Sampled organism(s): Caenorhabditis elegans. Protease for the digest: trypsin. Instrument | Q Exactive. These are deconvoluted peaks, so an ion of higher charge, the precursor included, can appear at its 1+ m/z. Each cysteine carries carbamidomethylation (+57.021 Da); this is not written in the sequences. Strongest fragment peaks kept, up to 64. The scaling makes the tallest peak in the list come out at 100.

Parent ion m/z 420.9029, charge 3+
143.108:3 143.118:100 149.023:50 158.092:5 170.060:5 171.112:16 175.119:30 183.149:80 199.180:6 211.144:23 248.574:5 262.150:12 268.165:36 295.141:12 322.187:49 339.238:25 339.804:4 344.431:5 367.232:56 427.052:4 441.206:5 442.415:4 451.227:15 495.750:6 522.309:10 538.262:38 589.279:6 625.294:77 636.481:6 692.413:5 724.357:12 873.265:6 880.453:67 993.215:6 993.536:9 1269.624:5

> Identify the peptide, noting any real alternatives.
- GIPIGVVSSEFR - 0.99

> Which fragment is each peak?
175.119 y1, 322.187 y2, 451.227 y3, 538.262 y4, 625.294 y5, 724.357 y6, 880.453 y8, 993.536 y9, 171.112 b2, 268.165 b3, 158.092 y1-NH3, 143.118 a2, 183.149 int. IP-CO, 211.144 int. IP, 367.232 int. PIGV

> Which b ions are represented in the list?
b2 and b3.

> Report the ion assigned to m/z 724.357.
The m/z 724.357 peak is y6, meaning the last 6 residues (VSSEFR), charge 1+.

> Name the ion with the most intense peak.
Peak at m/z 143.118, assigned a2: the first 2 residues (GI), charge 1+, minus CO.